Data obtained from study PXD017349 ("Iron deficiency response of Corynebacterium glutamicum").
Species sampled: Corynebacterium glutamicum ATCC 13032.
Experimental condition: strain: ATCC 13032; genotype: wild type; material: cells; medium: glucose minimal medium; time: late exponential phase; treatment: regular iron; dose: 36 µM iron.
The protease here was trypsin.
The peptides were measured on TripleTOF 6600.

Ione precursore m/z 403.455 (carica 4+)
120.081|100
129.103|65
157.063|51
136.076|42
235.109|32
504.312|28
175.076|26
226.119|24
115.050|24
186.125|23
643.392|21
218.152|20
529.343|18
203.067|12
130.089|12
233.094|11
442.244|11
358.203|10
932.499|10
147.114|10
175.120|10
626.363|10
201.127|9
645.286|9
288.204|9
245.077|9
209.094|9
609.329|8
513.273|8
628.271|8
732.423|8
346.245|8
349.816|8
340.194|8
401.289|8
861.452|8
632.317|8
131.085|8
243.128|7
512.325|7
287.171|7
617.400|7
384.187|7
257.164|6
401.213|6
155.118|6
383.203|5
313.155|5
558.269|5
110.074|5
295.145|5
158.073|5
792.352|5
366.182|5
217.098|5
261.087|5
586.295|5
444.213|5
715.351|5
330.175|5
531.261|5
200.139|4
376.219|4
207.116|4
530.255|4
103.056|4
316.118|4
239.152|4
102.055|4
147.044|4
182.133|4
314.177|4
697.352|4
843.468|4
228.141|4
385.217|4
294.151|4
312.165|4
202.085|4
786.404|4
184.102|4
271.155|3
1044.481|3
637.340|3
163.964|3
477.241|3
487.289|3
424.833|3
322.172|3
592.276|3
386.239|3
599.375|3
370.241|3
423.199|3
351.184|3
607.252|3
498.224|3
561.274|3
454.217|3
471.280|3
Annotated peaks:
mz,ion
147.11,y(1)
218.15,y(2)
346.25,y(3)
504.31,y(5)
617.40,y(6)
732.42,y(7)
861.45,y(8)
932.50,y(9)
203.07,b(2)
129.10,y(1)-18
200.14,y(2)-18
386.24,y(4)-17
487.29,y(5)-17
358.20,y(7)-17^2
843.47,y(8)-18
287.17,internal TGK
312.17,internal SNK-18
330.18,internal SNK
401.21,internal SNKA
444.21,internal KAED
102.06,imm E
120.08,imm F
First choice: SDFSNKAEDLTGKAK, probability 0.99
Calculated mass: 1609.7948 Da | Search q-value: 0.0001 | Protein: CsbD-like domain-containing protein (Cgl0229, Q8NTS3) | Measured neutral mass: 1609.791 Da